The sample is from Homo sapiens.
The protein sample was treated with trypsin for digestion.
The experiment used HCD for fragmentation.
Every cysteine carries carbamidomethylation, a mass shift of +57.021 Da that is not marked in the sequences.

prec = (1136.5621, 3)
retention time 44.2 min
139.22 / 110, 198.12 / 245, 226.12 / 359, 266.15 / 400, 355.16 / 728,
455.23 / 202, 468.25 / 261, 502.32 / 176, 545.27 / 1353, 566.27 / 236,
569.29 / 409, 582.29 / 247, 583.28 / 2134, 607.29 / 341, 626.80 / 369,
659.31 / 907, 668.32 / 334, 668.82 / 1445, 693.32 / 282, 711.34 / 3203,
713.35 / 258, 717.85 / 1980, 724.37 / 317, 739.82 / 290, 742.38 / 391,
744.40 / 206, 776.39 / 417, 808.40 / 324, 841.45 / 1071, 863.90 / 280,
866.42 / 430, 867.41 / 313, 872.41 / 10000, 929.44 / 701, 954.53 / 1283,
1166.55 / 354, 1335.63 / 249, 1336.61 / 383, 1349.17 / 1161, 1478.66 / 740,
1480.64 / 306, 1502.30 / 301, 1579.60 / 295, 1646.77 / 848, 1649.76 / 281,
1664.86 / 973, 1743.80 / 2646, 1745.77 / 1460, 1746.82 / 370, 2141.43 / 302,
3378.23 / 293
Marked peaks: {"a2": 198.12, "b2": 226.12, "PPA internal": 266.15, "b3": 355.16, "PPPY internal": 455.23, "b4": 468.25, "y5": 545.27, "b5": 583.28, "y11²⁺": 626.80, "b6-H2O": 693.32, "b6": 711.34, "y13²⁺": 739.82, "b7": 808.40, "y16-NH3²⁺": 863.90, "y8": 866.42, "y16²⁺": 872.41, "b12-H2O": 1335.63, "b12-NH3": 1336.61, "y25²⁺": 1349.17, "y13": 1478.66, "y15": 1646.77, "b15": 1664.86, "y16": 1743.80}
Proposed sequence: PQELDQPPPYSTVVIPPAPEEEQPSHPEGSR, probability 0.90
Modifications: none
Formula: C150H227N39O52
Calculated mass: 3406.6317 Da
Precursor error: +9.6 ppm
Bonds covered: 12 of 30
From protein: Transmembrane protein 139 (TMEM139, Q8IV31)
Position in protein: 105-135
Observed mass: 3406.664 Da
Residues the ladder does not order: P1-Q2, P8-I15, P17-A18, P19-E20, E21-Q23, P24-H26, P27-R31